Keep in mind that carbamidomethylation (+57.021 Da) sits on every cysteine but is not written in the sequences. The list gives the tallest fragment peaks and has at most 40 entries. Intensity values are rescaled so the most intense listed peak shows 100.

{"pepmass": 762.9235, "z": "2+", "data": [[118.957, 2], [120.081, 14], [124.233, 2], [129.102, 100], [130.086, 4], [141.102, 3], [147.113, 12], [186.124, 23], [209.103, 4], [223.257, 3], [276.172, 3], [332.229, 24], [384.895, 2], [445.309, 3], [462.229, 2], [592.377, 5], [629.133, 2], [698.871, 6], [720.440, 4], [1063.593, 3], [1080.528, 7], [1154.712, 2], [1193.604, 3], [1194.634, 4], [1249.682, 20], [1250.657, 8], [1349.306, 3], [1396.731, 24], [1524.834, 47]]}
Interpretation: KFGEETLQFIGKK
Confidence in the match: 99%
Molecular formula: C71H113N17O20; Monoisotopic mass: 1523.8348 Da; Share of listed intensity explained: 92%; Bonds covered: 9 of 12; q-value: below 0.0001; From protein: Putative Sm-like ribonucleoprotein, core (Modular protein) (NVIE_022540, A0A060HMY4); Location: 72-84; Protein's organism: Nitrososphaera viennensis
What each peak is: 129.102 y1-H2O; 1524.834 prec; 332.229 y3; 1396.731 y12; 186.124 int(GK); 1249.682 y11; 120.081 Imm-F; 147.113 y1; 1250.657 b11; 1080.528 b9; 698.871 y12++; 592.377 y5; 720.440 y6; 130.086 y1-NH3; 276.172 b2; 1063.593 y9; 1193.604 b10; 445.309 y4; 462.229 b4

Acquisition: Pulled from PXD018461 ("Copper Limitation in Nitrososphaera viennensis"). The sample analysed here came from Nitrososphaera viennensis EN76. The sample: strain: EN76; material: cells; treatment: copper limitation (TETA chelator); time: 13 days; extract: TRIzol protein extract. Proteins were digested with trypsin. Source instrument: Q Exactive Plus. The peak lists were processed by MaxQuant, which moves fragments of known charge to their 1+ m/z.